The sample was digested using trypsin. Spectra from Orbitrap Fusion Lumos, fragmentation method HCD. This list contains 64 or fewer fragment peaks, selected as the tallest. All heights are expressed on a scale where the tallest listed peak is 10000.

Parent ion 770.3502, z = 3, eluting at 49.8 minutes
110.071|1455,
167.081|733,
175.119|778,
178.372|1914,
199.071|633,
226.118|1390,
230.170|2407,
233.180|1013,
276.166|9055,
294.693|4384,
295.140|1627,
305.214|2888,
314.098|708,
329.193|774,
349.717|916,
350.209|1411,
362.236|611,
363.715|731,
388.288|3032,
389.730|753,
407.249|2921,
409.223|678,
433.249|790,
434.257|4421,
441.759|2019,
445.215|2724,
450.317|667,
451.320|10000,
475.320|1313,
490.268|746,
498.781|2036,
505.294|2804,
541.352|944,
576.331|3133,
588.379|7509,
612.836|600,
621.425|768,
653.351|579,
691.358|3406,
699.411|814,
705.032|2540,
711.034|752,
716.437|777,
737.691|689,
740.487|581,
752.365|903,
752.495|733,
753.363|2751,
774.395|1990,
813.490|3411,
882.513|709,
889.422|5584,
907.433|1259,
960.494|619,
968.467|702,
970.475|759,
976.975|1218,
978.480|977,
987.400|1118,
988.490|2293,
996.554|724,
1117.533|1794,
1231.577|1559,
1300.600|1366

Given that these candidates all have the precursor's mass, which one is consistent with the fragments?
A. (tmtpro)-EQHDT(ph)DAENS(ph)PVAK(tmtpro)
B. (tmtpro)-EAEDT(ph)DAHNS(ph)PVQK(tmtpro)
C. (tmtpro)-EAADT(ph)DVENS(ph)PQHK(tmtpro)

(tmtpro)-EAADT(ph)DVENS(ph)PQHK(tmtpro), candidate C.

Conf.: high
Fragment annotation: 110.07 imm(H), 226.12 PQ internal, 294.69 y2^2+, 305.21 whole tag, 350.21 y3-NH3^2+, 407.25 y4^2+, 434.26 b1, 441.76 y5-H3PO4^2+, 451.32 y1, 498.78 y6-H3PO4^2+, 505.29 b2, 576.33 b3, 588.38 y2, 612.84 y8-H3PO4^2+, 691.36 b4, 699.41 y3-NH3, 716.44 y3, 737.69 precursor-H3PO4^3+, 774.40 b5-H3PO4, 813.49 y4, 882.51 y5-H3PO4, 889.42 b6-H3PO4, 987.40 b6, 988.49 b7-H3PO4, 996.55 y6-H3PO4, 1117.53 b8-H3PO4, 1231.58 b9-H3PO4